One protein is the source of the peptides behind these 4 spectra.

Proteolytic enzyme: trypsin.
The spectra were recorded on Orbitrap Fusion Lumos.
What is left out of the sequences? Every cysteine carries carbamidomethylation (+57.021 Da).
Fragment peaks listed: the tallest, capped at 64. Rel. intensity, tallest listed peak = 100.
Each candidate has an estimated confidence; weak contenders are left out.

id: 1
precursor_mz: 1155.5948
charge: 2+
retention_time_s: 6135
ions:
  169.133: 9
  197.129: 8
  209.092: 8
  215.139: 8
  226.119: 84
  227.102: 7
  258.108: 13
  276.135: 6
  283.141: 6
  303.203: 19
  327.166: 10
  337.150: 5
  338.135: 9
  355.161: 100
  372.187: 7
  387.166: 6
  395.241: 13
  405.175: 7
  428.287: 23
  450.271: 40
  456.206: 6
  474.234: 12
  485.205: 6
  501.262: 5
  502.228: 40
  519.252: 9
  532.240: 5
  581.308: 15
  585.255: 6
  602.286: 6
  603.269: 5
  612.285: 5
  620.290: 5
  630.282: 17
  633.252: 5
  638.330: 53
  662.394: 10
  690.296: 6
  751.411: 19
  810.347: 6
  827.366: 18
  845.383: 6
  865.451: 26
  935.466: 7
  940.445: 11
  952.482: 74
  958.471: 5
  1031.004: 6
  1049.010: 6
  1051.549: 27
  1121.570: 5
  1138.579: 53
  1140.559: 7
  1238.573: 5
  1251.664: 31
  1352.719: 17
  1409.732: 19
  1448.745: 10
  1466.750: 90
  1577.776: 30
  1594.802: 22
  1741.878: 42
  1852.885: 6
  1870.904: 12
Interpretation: LTPQEFQGGTISVSNLGMFGVK, probability 0.99
Assigned peaks: b2-H2O at 197.129, b2 at 215.139, int PQ at 226.119, int QE at 258.108, y3 at 303.203, int TPQ at 327.166, int SNLG at 372.187, int QEF-H2O at 387.166, int QEF at 405.175, y4 at 450.271, int TPQE at 456.206, int PQEF at 502.228, y5 at 581.308, int PQEFQ at 630.282, y6 at 638.330, y7 at 751.411, y8 at 865.451, y9-NH3 at 935.466, b9-H2O at 940.445, y9 at 952.482, y10 at 1051.549, y11-NH3 at 1121.570, y11 at 1138.579, y12 at 1251.664, y13 at 1352.719, y14 at 1409.732, y15-H2O at 1448.745, y15 at 1466.750, y16-NH3 at 1577.776, y16 at 1594.802, y17 at 1741.878, y18-H2O at 1852.885, y18 at 1870.904

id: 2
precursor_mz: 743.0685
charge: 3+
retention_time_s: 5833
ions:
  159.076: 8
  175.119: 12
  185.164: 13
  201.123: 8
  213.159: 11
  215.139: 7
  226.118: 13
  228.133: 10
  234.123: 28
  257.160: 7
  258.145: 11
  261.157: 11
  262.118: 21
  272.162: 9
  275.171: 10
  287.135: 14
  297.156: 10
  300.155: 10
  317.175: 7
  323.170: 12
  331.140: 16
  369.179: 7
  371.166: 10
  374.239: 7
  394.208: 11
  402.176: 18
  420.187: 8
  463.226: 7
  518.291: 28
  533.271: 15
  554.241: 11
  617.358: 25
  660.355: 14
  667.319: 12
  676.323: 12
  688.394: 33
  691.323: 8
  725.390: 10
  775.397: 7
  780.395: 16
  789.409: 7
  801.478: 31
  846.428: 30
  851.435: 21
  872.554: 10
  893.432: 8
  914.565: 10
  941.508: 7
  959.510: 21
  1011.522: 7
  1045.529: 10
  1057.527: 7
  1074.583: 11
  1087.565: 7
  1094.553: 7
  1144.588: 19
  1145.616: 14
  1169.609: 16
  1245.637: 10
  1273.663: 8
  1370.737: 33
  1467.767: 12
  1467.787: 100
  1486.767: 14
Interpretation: NFSAIINPPQACILAVGSVQK, probability 0.99
Assigned peaks: int SA at 159.076, int PQ at 226.118, int IN at 228.133, a2 at 234.123, y2-H2O at 257.160, y2-NH3 at 258.145, b2 at 262.118, y2 at 275.171, int PQA at 297.156, int PPQ at 323.170, b3-H2O at 331.140, y3 at 374.239, int PPQA at 394.208, b4-H2O at 402.176, b4 at 420.187, y5 at 518.291, b5 at 533.271, y6 at 617.358, int PPQACI at 667.319, y7 at 688.394, y14-H2O++ at 725.390, y8 at 801.478, y9 at 914.565, y10 at 1074.583, y11 at 1145.616, y13 at 1370.737, y14 at 1467.787

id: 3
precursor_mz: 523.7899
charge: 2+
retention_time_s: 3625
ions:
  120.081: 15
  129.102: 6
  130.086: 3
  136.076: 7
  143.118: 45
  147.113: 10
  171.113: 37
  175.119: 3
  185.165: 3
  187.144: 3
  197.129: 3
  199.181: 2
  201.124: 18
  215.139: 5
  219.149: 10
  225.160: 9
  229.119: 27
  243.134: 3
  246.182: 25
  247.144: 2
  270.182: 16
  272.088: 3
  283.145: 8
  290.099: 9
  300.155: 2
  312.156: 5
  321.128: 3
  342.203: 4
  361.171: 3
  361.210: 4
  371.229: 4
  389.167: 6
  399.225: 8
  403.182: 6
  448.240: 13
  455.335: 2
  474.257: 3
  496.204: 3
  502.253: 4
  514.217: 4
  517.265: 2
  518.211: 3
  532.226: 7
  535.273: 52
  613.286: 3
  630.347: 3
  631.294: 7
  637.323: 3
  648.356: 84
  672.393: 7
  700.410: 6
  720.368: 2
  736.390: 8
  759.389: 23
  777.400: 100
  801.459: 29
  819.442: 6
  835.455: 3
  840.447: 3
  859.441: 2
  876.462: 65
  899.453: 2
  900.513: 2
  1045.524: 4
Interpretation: GLVEISSDVK, probability 0.99
Assigned peaks: y1-H2O at 129.102, y1-NH3 at 130.086, a2 at 143.118, y1 at 147.113, b2 at 171.113, int IS at 201.124, int EI-CO at 215.139, int VE at 229.119, int EI at 243.134, y2 at 246.182, b3 at 270.182, int SSD-H2O at 272.088, int SSD at 290.099, int LVE at 342.203, y3 at 361.210, a4 at 371.229, int SSDV at 389.167, b4 at 399.225, int ISSD at 403.182, y4 at 448.240, y5-H2O at 517.265, y5 at 535.273, y6-H2O at 630.347, y6 at 648.356, y7-H2O at 759.389, y7 at 777.400, y8-NH3 at 859.441, y8 at 876.462

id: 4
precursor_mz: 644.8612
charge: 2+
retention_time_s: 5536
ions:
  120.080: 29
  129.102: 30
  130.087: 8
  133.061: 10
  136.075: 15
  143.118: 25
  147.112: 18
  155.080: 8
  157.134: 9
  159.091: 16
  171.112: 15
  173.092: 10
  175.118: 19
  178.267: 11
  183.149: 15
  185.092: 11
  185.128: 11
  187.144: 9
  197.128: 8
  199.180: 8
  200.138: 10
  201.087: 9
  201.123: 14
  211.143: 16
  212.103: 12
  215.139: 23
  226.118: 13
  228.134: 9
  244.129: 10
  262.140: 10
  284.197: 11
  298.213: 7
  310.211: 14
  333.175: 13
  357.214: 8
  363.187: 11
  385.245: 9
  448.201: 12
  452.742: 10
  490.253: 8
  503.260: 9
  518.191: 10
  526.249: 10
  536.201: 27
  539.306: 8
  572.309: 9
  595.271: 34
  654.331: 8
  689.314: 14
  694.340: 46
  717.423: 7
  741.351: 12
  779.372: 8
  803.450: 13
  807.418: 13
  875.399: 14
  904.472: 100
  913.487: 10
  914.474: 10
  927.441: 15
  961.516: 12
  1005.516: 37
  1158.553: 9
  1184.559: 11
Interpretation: GLITPIVFDADK, probability 0.99
Assigned peaks: immonium F at 120.080, y1-H2O at 129.102, y1-NH3 at 130.087, a2 at 143.118, y1 at 147.112, b2 at 171.112, int PI-CO at 183.149, int IT-CO at 187.144, int IT-H2O at 197.128, int PI at 211.143, int IT at 215.139, y2-H2O at 244.129, y2 at 262.140, b3 at 284.197, int PIV at 310.211, y3 at 333.175, b4 at 385.245, y4 at 448.201, y8++ at 452.742, y9++ at 503.260, int PIVFD at 572.309, y5 at 595.271, y6 at 694.340, y7 at 807.418, y8 at 904.472, y9 at 1005.516

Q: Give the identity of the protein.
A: Acetyltransferase component of pyruvate dehydrogenase complex (g.26865, A0A1B6FFH6, Cuerna arida).

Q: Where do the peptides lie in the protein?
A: GLITPIVFDADK (396-407), GLVEISSDVK (409-418), LTPQEFQGGTISVSNLGMFGVK (429-450), NFSAIINPPQACILAVGSVQK (451-471).

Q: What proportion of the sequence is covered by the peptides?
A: 12% of the protein: 65 of 523 residues.